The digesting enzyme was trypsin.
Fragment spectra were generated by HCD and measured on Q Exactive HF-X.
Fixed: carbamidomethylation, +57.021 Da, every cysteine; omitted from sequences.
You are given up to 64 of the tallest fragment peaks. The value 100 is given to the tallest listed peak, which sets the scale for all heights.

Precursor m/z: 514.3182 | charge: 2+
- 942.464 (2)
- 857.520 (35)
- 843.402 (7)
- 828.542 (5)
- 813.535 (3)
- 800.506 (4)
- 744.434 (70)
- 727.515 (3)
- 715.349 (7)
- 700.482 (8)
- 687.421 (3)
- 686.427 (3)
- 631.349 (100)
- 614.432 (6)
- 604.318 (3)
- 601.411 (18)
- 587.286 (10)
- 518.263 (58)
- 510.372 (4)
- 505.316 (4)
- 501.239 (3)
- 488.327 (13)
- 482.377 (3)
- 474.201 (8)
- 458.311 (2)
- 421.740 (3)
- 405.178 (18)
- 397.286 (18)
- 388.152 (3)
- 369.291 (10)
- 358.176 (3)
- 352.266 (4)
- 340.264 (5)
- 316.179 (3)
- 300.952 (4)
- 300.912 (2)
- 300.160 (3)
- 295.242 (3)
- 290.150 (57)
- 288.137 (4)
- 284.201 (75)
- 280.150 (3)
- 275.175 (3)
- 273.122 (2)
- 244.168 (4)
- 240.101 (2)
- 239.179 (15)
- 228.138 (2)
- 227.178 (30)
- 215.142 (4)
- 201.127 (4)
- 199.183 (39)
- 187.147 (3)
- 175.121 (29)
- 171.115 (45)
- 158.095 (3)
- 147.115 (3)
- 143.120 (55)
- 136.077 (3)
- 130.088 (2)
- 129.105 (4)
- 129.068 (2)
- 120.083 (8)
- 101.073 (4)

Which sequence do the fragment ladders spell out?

The precursor, m/z 514.3182 with charge state 2+, has neutral mass 1026.622 Da.

From a start of water plus a proton (19.018), the y ions read from the C-terminal end:
y1 175.121: +156.103 = R
y2 290.150: +115.029 = D
y3 405.178: +115.028 = D
y4 518.263: +113.085 = L/I
y5 631.349: +113.086 = L/I
y6 744.434: +113.085 = L/I
y7 857.520: +113.086 = L/I
Last y ion to whole peptide (MH+): 170.11 = possibly A + V, or G + L/I (order not shown)

b series, read from the N-terminus, beginning at a proton (1.007):
b2 171.115: +170.108 = possibly A + V, or G + L/I (order not shown)
b3 284.201: +113.086 = L/I
b4 397.286: +113.085 = L/I
b5 510.372: +113.086 = L/I

From these steps alone: (170.108 Da)LLLLDDR. L is written for L/I.

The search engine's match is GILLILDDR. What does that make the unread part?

Gap 170.108 -> GI (170.106)
Whole peptide: calculated 1026.607 Da, measured 1026.622.

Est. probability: 99%
Ions assigned:
* 175.121 = y1
* 290.150 = y2
* 405.178 = y3
* 518.263 = y4
* 631.349 = y5
* 316.179 = y5 2+
* 744.434 = y6
* 857.520 = y7
* 171.115 = b2
* 284.201 = b3
* 397.286 = b4
* 510.372 = b5
* 158.095 = y1-NH3
* 273.122 = y2-NH3
* 388.152 = y3-NH3
* 501.239 = y4-NH3
* 143.120 = a2
* 369.291 = a4
* 482.377 = a5
* 505.316 = parent-H2O 2+
* 199.183 = internal-IL-CO
* 227.178 = internal-IL
* 340.264 = internal-ILL
Likely also present: SRDDLQQVISLLR/3 at m/z 514.97, with b4 474.201, y4 488.327, b5 587.286, y5 601.411, y6 700.482, b6 715.349, y7 828.542, b7 843.402